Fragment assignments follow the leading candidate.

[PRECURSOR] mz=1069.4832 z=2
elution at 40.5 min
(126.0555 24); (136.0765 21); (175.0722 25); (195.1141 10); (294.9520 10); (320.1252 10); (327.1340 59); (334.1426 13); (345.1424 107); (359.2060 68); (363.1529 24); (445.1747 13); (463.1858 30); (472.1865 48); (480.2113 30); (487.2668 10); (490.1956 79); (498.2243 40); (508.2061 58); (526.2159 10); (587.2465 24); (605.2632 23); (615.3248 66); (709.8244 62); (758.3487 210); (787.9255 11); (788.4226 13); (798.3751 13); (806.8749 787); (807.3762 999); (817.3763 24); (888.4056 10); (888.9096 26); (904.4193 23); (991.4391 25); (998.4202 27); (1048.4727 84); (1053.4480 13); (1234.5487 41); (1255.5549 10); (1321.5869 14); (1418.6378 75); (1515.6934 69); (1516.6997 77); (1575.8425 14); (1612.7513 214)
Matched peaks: 359.2060 y3 +PSR, 487.2668 y4 +Q, 615.3248 y5 +Q, 991.4391 y9, 1048.4727 y10 +G, 1418.6378 y13 +PSW, 709.8244 y13^2+, 1515.6934 y14 +P, 758.3487 y14^2+, 1612.7513 y15 +P, 806.8749 y15^2+, 888.4056 y16^2+ +Y, 175.0722 b2 +SS, 363.1529 b4 +ST, 526.2159 b5 +Y, 817.3763 b8 +PPP, 904.4193 b9 +S, 1234.5487 b12 +WGS, 1321.5869 b13 +S, 345.1424 b4-H2O, 508.2061 b5-H2O, 605.2632 b6-H2O, 498.2243 a5, 195.1141 internal PP, 136.0765 imm(Y), 807.3762 y15^2+ iso1, 1516.6997 y14 iso1
Plausible peptides:
1. SSSTYPPPSWGSSSDQQPSR | 99%
Formula: C90H132N26O35
Monoisotopic mass: 2136.9348 Da
Precursor mass error: +8.0 ppm
Bond coverage: 14 of 19
Order taken from the database: S3-T4, S14-D15, P18-R20

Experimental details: Organism(s): Homo sapiens. For these spectra the fragmentation method was HCD.